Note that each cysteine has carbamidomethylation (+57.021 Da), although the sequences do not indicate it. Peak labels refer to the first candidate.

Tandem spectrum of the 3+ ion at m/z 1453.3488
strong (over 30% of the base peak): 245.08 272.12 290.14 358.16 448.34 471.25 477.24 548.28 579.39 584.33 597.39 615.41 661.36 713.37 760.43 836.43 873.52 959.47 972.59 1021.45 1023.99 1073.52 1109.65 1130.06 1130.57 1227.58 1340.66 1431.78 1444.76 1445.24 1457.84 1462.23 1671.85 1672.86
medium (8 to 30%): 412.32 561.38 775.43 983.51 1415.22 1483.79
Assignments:
477.24: y4
548.28: y5
661.36: y6
760.43: y7
873.52: y8
972.59: y9
1109.65: y10
1483.79: y14
1671.85: y16
836.43: y16²⁺
959.47: y18²⁺
1023.99: y19²⁺
1073.52: y20²⁺
1130.06: y21²⁺
290.14: b3
272.12: b3-H2O
1130.57: y21²⁺ M+1
1672.86: y16 M+1
ID: STTMSGFSNTEEEQTLNQLLVEMDGMGTTDHVIVLASTNR selected as M+1, probability 85%
Modifications: none; Monoisotopic mass: 4356.0196 Da; Share of listed intensity explained: 51%; Protein match: Mitochondrial inner membrane m-AAA protease component paraplegin (SPG7, Q9UQ90); Organism: Homo sapiens; Neutral mass: 4357.025 Da (M+1 peak); Stretches of unproven order: S1-T3, M4-L19, M23-D24, G25-M26, G27-D30, S37-R40

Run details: Species sampled: Homo sapiens. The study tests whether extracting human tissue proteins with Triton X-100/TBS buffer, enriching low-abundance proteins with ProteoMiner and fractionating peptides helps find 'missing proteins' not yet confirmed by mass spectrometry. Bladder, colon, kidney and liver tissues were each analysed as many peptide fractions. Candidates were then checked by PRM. Conditions of this sample: material: kidney tissue; method: LC-MS/MS, Q Exactive HF. Cleavage enzyme: trypsin. Fragmentation method: HCD.